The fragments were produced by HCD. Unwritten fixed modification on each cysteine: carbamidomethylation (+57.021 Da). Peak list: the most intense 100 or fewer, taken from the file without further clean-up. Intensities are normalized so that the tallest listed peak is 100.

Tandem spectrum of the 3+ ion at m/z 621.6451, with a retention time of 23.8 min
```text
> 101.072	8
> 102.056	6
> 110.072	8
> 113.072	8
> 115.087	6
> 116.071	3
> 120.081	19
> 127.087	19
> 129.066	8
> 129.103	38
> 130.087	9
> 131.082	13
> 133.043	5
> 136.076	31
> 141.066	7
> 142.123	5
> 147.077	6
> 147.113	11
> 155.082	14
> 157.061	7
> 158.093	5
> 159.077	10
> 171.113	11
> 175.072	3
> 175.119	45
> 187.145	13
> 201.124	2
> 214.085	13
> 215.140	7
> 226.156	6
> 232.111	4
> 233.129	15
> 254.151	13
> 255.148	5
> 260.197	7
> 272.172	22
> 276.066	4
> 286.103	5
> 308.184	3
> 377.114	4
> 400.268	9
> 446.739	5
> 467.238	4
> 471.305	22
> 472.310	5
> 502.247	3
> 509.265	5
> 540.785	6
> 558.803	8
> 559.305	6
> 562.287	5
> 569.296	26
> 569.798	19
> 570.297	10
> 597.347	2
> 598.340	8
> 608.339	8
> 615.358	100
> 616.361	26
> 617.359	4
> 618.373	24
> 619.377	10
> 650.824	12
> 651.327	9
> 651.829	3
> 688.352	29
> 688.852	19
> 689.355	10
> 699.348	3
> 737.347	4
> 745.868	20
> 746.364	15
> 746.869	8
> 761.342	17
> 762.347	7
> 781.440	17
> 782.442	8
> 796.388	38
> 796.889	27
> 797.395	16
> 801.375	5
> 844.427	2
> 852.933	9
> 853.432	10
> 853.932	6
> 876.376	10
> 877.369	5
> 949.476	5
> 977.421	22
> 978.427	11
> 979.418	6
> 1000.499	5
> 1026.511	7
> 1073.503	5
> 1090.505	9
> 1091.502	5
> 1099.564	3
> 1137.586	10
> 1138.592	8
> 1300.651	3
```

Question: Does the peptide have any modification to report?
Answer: No, none.

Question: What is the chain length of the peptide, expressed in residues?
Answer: 16 residues in total.

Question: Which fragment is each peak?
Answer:
mz,ion
175.12,y1 +R
615.36,y5
308.18,y5^2
509.27,y8^2 +MRD
558.80,y9^2 +V
608.34,y10^2 +V
688.35,y11^2 +C
745.87,y12^2 +D
796.39,y13^2 +T
852.93,y14^2 +L
159.08,b2 +GT
158.09,y1-17
597.35,y5-18
1000.50,y8-17
1099.56,y9-17
737.35,y12-17^2
844.43,y14-17^2
141.07,b2-18
254.15,b3-18
131.08,a2
377.11,int TDC
502.25,int VMRD
133.04,immonium C(cam)
559.31,y9^2+i
616.36,y5+i
617.36,y5+2i
688.85,y11^2+i
689.36,y11^2+2i
746.36,y12^2+i
746.87,y12^2+2i
796.89,y13^2+i
797.40,y13^2+2i
853.43,y14^2+i
853.93,y14^2+2i

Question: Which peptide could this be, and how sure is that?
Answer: GTLTDCVVMRDPNTKR
Probability: 0.99

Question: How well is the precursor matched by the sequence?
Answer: Theoretical m/z 621.6452; mass error -0.2 ppm.